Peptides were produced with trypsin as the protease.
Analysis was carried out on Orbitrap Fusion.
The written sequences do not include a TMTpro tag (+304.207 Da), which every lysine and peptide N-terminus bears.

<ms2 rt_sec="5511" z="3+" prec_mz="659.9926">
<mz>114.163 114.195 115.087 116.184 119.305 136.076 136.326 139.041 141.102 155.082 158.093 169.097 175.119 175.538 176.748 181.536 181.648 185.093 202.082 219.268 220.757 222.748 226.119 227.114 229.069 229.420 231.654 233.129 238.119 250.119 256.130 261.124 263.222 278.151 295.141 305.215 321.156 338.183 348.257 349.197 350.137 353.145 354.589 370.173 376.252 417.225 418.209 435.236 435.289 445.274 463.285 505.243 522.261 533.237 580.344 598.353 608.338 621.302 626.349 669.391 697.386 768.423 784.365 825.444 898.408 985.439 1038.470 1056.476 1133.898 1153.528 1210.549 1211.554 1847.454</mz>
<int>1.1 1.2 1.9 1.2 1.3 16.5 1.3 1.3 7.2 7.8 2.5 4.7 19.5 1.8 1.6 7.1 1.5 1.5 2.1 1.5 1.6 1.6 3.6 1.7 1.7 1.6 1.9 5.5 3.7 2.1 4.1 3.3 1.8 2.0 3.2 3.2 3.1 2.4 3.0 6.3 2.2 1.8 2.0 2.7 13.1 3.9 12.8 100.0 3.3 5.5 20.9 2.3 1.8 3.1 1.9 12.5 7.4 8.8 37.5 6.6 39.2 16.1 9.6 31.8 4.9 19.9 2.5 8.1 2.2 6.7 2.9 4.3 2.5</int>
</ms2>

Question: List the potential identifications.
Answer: ASYAAGPASNYADPYR
Posterior probability: 99%
Not ruled out: -

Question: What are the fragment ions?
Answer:
175.119	y1
338.183	y2
435.236	y3
621.302	y5
784.365	y6
898.408	y7
985.439	y8
1056.476	y9
1153.528	y10
1210.549	y11
376.252	b1
463.285	b2
626.349	b3
697.386	b4
768.423	b5
825.444	b6
158.093	y1-17
321.156	y2-17
417.225	y3-18
418.209	y3-17
533.237	y4-17
1038.470	y9-18
445.274	b2-18
608.338	b3-18
348.257	a1
435.289	a2
598.353	a3
669.391	a4
141.102	internal PA-28
155.082	internal GP
169.097	internal PA
202.082	internal SN
226.119	internal AGP
233.129	internal PY-28
238.119	internal PAS-18
256.130	internal PAS
261.124	internal PY
350.137	internal YAD
370.173	internal PASN
136.076	imm(Y)
305.215	tag ion